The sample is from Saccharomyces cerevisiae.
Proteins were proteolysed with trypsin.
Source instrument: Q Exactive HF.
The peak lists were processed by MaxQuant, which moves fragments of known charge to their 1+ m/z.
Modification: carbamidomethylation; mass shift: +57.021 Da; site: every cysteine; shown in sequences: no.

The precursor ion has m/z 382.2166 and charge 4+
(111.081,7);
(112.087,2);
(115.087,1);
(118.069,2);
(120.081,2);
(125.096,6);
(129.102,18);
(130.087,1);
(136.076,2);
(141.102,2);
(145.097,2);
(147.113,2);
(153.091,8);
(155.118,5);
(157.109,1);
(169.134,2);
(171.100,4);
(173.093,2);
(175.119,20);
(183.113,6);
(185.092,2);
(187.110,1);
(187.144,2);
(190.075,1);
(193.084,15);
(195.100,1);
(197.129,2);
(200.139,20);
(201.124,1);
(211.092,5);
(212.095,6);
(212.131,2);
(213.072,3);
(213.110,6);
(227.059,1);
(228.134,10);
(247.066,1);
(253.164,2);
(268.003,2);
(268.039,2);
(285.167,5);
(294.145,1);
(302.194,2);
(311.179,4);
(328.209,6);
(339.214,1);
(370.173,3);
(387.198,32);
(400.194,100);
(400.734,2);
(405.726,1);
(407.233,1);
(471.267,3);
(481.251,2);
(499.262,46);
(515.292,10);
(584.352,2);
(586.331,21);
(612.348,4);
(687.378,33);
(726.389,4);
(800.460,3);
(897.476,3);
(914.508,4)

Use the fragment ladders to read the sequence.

Precursor m/z 382.2166 at 4+ works out to 1524.837 Da neutral mass.

We read the y series from the C-terminus, starting from water plus a proton (19.018):
y1 175.119: +156.101 = R
y3 387.198: +212.079 = a mass that would fit D + P
y4 515.292: +128.094 = K
y5 586.331: +71.039 = A
y6 687.378: +101.047 = T
y7 800.460: +113.082 = L/I
y8 914.508: +114.048 = N
Whole peptide (MH+) minus the last y ion: 611.34 = an unresolved gap

b series read N-terminus first; origin at a proton (1.007):
b? 285.167: +284.160 = a mass that would fit Q + R
b? 400.194: +115.027 = D
b? 499.262: +99.068 = V
b? 612.348: +113.086 = L/I
b? 726.389: +114.041 = N

That gives <gap 284.160>DVLNLTAK<gap 212.079>R; these steps do not settle the rest. Leu and Ile weigh the same, so both are written L.

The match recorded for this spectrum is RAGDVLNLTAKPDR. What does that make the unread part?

The gap of 284.160 is RAG, calculated 284.160.
The gap of 212.079 is PD, calculated 212.080.
Total: 1524.837 Da calculated, 1524.837 Da from the precursor.

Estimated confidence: high
Identified fragments: 112.09 -> immonium R-NH3 | 145.10 -> internal-TA-CO | 157.11 -> y1-H2O | 173.09 -> internal-TA | 175.12 -> y1 | 200.14 -> internal-AK | 228.13 -> internal-LN | 285.17 -> b3 | 311.18 -> y11^4 | 370.17 -> y3-NH3 | 387.20 -> y3 | 400.19 -> b4 | 400.73 -> y7^2 | 471.27 -> a5 | 481.25 -> b5-H2O | 499.26 -> b5 | 515.29 -> y4 | 584.35 -> a6 | 586.33 -> y5 | 612.35 -> b6 | 687.38 -> y6 | 726.39 -> b7 | 800.46 -> y7 | 897.48 -> y8-NH3 | 914.51 -> y8